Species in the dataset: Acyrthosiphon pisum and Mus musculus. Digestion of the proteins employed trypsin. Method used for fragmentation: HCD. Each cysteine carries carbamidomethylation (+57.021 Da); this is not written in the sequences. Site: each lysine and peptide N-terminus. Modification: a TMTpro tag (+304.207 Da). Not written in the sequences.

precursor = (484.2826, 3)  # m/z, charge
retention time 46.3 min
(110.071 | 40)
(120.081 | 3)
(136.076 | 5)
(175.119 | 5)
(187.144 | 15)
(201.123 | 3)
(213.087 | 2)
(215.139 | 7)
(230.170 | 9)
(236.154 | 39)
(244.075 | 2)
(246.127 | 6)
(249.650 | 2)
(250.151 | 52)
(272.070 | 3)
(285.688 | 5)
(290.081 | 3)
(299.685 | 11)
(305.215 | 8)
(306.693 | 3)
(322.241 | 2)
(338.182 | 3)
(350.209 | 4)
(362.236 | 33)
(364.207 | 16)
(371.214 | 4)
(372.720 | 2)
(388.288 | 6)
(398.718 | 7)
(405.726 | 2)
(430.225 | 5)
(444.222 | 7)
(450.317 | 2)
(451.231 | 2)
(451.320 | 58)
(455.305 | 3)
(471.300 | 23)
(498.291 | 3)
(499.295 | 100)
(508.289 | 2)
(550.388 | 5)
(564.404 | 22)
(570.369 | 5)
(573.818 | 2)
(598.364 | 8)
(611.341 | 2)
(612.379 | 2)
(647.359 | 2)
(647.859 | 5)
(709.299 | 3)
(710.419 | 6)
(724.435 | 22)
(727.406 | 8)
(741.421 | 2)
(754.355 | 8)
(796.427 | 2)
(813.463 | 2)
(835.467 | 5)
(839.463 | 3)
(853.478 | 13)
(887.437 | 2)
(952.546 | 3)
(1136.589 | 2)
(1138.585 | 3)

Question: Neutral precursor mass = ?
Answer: Taking the proton mass 1.00728 off the m/z and then multiplying by 3 gives 1449.826 Da.

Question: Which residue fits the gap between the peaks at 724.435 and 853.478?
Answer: The distance between the peaks is 129.043, which fits the residue mass of glutamate (E), 129.043.

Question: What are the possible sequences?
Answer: GHVECLK
ID confidence: 0.98

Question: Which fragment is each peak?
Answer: {"499.295": "b2", "451.320": "y1", "250.151": "b2^2", "110.071": "imm(H)", "362.236": "b1", "471.300": "a2", "564.404": "y2", "724.435": "y3", "364.207": "b4^2", "853.478": "y4", "299.685": "b3^2", "727.406": "b4", "598.364": "b3", "305.215": "intact tag", "444.222": "b5^2", "570.369": "a3", "835.467": "y4-H2O", "272.070": "int. EC-H2O", "290.081": "int. EC", "952.546": "y5", "887.437": "b5"}

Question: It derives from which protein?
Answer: Ankycorbin (Rai14, Q9EP71, Mus musculus), residues 64 to 70; it is shared, with other genes numbering 1.

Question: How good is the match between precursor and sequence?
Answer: Using the theoretical m/z of 484.2826, one obtains an error of 0.0 ppm.

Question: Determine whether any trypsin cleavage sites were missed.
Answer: Zero missed sites.